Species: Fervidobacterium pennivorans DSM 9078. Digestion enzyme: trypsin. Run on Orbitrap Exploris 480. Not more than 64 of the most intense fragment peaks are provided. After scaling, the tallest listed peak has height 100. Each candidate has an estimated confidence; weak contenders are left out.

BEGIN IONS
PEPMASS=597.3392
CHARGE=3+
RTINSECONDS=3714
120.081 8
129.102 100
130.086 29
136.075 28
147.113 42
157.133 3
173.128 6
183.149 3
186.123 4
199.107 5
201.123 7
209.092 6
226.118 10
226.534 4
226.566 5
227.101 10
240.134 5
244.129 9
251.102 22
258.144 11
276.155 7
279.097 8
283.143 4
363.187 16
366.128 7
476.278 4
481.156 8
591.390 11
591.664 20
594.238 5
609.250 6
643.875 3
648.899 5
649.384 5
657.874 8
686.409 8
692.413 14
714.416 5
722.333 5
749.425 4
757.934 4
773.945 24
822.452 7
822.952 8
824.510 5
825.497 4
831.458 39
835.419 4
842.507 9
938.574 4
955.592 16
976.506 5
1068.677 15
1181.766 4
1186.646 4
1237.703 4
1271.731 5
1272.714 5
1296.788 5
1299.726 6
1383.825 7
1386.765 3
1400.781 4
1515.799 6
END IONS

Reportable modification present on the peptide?
No, none to report.

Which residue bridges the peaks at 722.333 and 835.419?
The distance between the peaks is 113.086, which fits the residue mass of leucine or isoleucine (L/I), 113.084.

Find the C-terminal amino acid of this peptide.
Lysine (K)

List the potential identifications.
KDYSDIIIRPIISEK
Estimated probability: 0.99

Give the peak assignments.
y1-H2O	129.102
y1-NH3	130.086
imm Y	136.075
y1	147.113
int. IS-CO	173.128
int. IS	201.123
b2-H2O	226.118
b2-NH3	227.101
b2	244.129
int. YS	251.102
y2-H2O	258.144
y2	276.155
int. DY	279.097
y3	363.187
int. DYS	366.128
int. DYSD	481.156
y10++	591.390
prec-NH3+++	591.664
b5	609.250
y11++	648.899
b11++	657.874
y6	686.409
y12++	692.413
b12++	714.416
b6	722.333
b13-NH3++	749.425
b13++	757.934
y13++	773.945
b14++	822.452
y14-NH3++	822.952
y14++	831.458
b7	835.419
y7	842.507
y8-NH3	938.574
y8	955.592
y9	1068.677
y10	1181.766
y11	1296.788
y12	1383.825

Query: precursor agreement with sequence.
The calculated m/z is 597.3401, so the error is -1.6 ppm.